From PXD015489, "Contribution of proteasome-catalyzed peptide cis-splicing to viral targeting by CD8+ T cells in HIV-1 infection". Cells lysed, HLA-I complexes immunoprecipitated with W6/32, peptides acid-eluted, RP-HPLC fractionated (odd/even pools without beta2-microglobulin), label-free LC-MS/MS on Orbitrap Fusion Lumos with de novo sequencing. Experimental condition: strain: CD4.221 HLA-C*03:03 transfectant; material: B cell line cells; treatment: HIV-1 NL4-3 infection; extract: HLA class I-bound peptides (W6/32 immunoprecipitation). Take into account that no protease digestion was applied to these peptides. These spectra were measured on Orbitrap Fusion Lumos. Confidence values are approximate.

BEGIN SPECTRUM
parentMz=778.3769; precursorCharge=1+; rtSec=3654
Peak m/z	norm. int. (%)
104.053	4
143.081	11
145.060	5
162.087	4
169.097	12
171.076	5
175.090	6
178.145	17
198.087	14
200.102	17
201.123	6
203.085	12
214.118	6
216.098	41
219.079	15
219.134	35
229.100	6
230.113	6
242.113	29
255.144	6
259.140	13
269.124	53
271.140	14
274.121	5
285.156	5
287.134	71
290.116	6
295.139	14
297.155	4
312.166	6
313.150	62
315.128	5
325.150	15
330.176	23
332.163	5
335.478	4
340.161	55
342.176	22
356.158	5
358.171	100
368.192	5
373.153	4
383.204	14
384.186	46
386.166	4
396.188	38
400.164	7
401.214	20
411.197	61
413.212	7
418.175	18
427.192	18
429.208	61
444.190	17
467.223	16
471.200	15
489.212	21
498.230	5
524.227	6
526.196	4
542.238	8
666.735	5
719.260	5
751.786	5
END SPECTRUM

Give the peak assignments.
219.134,y2+ +SL
143.081,b2+ +AA
230.113,b3+ +S
287.134,b4+ +G
358.171,b5+ +A
429.208,b6+ +A
201.123,y2-H2O+
332.163,y3-H2O+
269.124,b4-H2O+
340.161,b5-H2O+
411.197,b6-H2O+
542.238,b7-H2O+
259.140,a4+
330.176,a5+
401.214,a6+
145.060,int. SG
175.090,int. AM-CO
198.087,int. ASG-H2O
200.102,int. GAA
203.085,int. AM
216.098,int. ASG
219.079,int. MS
274.121,int. AAM
290.116,int. AMS
104.053,Imm-M

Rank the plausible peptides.
AASGAAMSL, near certain

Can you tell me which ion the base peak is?
The peak at m/z 358.171 belongs to b5+, i.e. the first 5 residues (AASGA), charge 1+.